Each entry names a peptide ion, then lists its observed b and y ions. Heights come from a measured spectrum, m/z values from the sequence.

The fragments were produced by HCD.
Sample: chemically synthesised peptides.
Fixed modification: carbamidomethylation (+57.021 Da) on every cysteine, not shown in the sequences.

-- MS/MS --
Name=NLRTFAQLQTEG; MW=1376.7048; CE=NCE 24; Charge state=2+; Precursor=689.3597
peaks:
  205.082,1427 y2
  228.134,455 b2
  306.130,7080 y3
  352.198,176 b6²⁺
  384.235,1332 b3
  416.227,1713 b7²⁺
  434.188,2374 y4
  472.769,3552 b8²⁺
  485.283,576 b4
  536.799,4333 b9²⁺
  547.272,1343 y5
  587.322,8052 b10²⁺
  632.338,1958 y11²⁺
  632.352,1958 b5
  651.844,1715 b11²⁺
  675.331,575 y6
  703.389,3289 b6
  746.368,357 y7
  831.447,8472 b7
  944.531,8408 b8
  994.484,173 y9
  1072.590,10000 b9
  1150.585,509 y10
  1173.637,2566 b10

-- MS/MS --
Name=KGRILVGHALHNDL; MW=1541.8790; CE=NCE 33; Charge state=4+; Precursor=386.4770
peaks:
  132.102,10000 y1
  186.124,224 b2
  223.159,926 b6³⁺
  247.129,2320 y2
  284.700,405 b5²⁺
  287.852,334 b8³⁺
  362.745,535 b7²⁺
  394.912,681 b11³⁺
  431.275,2278 b8²⁺
  432.926,526 b12³⁺
  466.793,3430 b9²⁺
  471.269,745 b13³⁺
  472.269,652 y13³⁺
  498.231,805 y4
  523.335,1384 b10²⁺
  568.393,424 b5
  591.865,298 b11²⁺
  611.315,277 y5
  682.352,439 y6
  724.483,664 b7

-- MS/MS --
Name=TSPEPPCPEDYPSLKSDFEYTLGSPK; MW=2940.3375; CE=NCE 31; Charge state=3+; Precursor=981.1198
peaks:
  147.113,979 y1
  189.087,2725 b2
  244.166,10000 y2
  286.140,657 b3
  331.198,3264 y3
  388.219,4054 y4
  415.182,3329 b4
  501.303,2217 y5
  512.235,321 b5
  602.351,2462 y6
  686.343,3810 y12²⁺
  742.885,821 y13²⁺
  765.414,2718 y7
  769.319,543 b7
  834.928,2783 y15²⁺
  894.457,2124 y8
  916.459,4906 y16²⁺
  973.973,484 y17²⁺
  1041.525,3199 y9
  1087.020,4039 y19²⁺
  1167.036,969 y20²⁺
  1215.562,1684 y21²⁺
  1243.584,8257 y11
  1264.089,7363 y22²⁺
  1371.679,1913 y12
  1571.795,533 y14
  1668.848,1658 y15

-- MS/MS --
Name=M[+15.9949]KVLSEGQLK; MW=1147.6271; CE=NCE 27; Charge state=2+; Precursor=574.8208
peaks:
  147.113,324 y1
  260.197,241 y2
  276.138,1279 b2
  375.206,1451 b3
  381.197,13 b7²⁺
  388.255,34 y3
  445.226,55 b8²⁺
  445.277,305 y4
  488.290,379 b4
  501.303,156 y9²⁺
  574.320,499 y5
  575.322,10000 b5
  661.352,897 y6
  704.365,100 b6
  761.386,35 b7
  774.436,1758 y7
  873.504,1456 y8
  889.445,167 b8
  1001.599,91 y9
  1002.529,152 b9

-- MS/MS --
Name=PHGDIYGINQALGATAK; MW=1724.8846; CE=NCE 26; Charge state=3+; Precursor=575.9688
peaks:
  147.113,325 y1
  218.150,459 y2
  235.119,625 b2
  280.674,329 y6²⁺
  319.198,963 y3
  370.672,963 b7²⁺
  380.222,342 y8²⁺
  390.235,587 y4
  407.167,404 b4
  427.214,568 b8²⁺
  437.243,1182 y9²⁺
  447.256,5723 y5
  484.235,1339 b9²⁺
  520.251,1976 b5
  548.265,2939 b10²⁺
  560.340,7729 y6
  583.783,1901 b11²⁺
  631.377,7002 y7
  683.315,2163 b6
  704.354,167 b14²⁺
  740.336,10000 b7
  759.436,2976 y8
  853.420,5151 b8
  873.479,4502 y9
  967.463,1426 b9
  1043.584,159 y11
  1095.522,128 b10
  1166.559,386 b11

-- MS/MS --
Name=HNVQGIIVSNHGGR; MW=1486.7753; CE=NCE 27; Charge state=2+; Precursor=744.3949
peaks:
  175.119,1918 y1
  252.109,10000 b2
  289.162,2247 y3
  351.178,5542 b3
  479.236,4788 b4
  627.296,3145 y6
  649.342,3188 b6
  675.865,3379 y13²⁺
  726.364,7285 y7
  762.426,1801 b7
  839.448,6963 y8
  1009.554,5605 y10
  1137.612,7852 y11
  1236.681,7290 y12

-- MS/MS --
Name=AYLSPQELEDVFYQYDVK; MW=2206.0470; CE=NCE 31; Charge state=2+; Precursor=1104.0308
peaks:
  147.113,1293 y1
  246.181,3115 y2
  361.208,1578 y3
  435.224,2275 b4
  524.271,3572 y4
  652.330,2942 y5
  789.378,1098 b7
  815.393,4492 y6
  886.923,10000 y14²⁺
  962.462,5459 y7
  1061.530,2188 y8
  1176.557,3979 y9
  1305.600,4199 y10
  1418.684,3477 y11
  1547.726,2957 y12
  1675.785,846 y13
  1772.838,8359 y14

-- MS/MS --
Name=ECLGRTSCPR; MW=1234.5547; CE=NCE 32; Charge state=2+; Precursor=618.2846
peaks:
  175.119,3196 y1
  272.172,2043 y2
  290.081,3921 b2
  432.202,912 y3
  473.748,1257 y8²⁺
  519.234,2776 y4
  553.763,10000 y9²⁺
  616.287,1279 b5
  620.282,3921 y5
  804.367,756 b7
  964.398,2632 b8
  1061.450,657 b9

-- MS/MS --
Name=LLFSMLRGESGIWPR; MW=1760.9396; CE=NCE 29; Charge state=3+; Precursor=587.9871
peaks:
  175.119,51 y1
  227.175,1169 b2
  272.172,81 y2
  374.244,54 b3
  458.251,206 y3
  529.281,95 y9²⁺
  571.335,19 y4
  585.823,400 y10²⁺
  628.357,63 y5
  651.343,623 y11²⁺
  694.859,2411 y12²⁺
  715.389,177 y6
  768.393,10000 y13²⁺
  824.935,1390 y14²⁺
  901.453,106 y8
  1191.619,22 b11

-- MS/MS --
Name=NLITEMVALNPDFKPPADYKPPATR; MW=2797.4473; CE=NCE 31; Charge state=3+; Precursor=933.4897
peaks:
  175.119,4128 y1
  228.134,9106 b2
  276.167,823 y2
  341.218,6201 b3
  442.266,1148 b4
  541.309,5747 y5
  571.309,1010 b5
  606.822,5996 y11²⁺
  670.870,943 y12²⁺
  702.349,1361 b6
  744.404,1127 y13²⁺
  801.417,916 b7
  832.468,2988 y7
  842.442,546 b15²⁺
  850.444,5464 y15²⁺
  872.455,891 b8
  907.465,3655 y16²⁺
  947.495,895 y8
  964.007,2272 y17²⁺
  999.526,4927 y18²⁺
  1049.060,2561 y19²⁺
  1114.580,1808 y20²⁺
  1115.584,2810 y10
  1179.102,1431 y21²⁺
  1212.637,10000 y11
  1229.625,5156 y22²⁺
  1286.167,1550 y23²⁺
  1487.801,510 y13
  1699.880,706 y15

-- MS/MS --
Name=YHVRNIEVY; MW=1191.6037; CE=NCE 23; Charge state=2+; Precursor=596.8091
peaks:
  182.081,2610 y1
  281.150,1779 y2
  301.130,1252 b2
  392.217,706 b6²⁺
  456.738,7275 b7²⁺
  506.272,10000 b8²⁺
  515.277,743 y8²⁺
  783.426,866 b6
  793.420,623 y6
  892.489,2452 y7
  912.469,4619 b7
  1011.537,2455 b8

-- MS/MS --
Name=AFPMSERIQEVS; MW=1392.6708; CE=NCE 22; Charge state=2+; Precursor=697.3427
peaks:
  205.118,326 y2
  219.113,590 b2
  588.290,10000 y10²⁺
  595.287,1465 b10²⁺
  644.821,1447 b11²⁺
  661.824,331 y11²⁺
  947.479,536 y8
  1060.524,367 b9
  1078.520,254 y9
  1175.573,1283 y10
  1189.567,696 b10

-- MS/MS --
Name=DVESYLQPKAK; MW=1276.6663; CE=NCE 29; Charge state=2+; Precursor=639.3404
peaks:
  147.113,1118 y1
  215.103,7275 b2
  218.150,1267 y2
  342.724,108 y6²⁺
  344.145,2527 b3
  346.245,450 y3
  424.255,417 y7²⁺
  431.177,1294 b4
  443.298,10000 y4
  467.771,869 y8²⁺
  532.293,2905 y9²⁺
  571.356,1854 y5
  581.827,508 y10²⁺
  594.241,461 b5
  684.440,4243 y6
  707.325,690 b6
  835.383,227 b7
  847.504,3271 y7
  934.536,6650 y8
  1063.578,5527 y9
  1131.568,291 b10

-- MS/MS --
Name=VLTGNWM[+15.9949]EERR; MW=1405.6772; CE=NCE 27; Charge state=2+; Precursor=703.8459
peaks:
  175.119,5654 y1
  213.160,4983 b2
  314.207,1024 b3
  331.220,10000 y2
  460.263,3416 y3
  485.272,581 b5
  597.770,2959 y9²⁺
  654.312,2854 y10²⁺
  922.420,694 y6
  947.429,1028 b8
  1076.472,4275 b9
  1232.573,1731 b10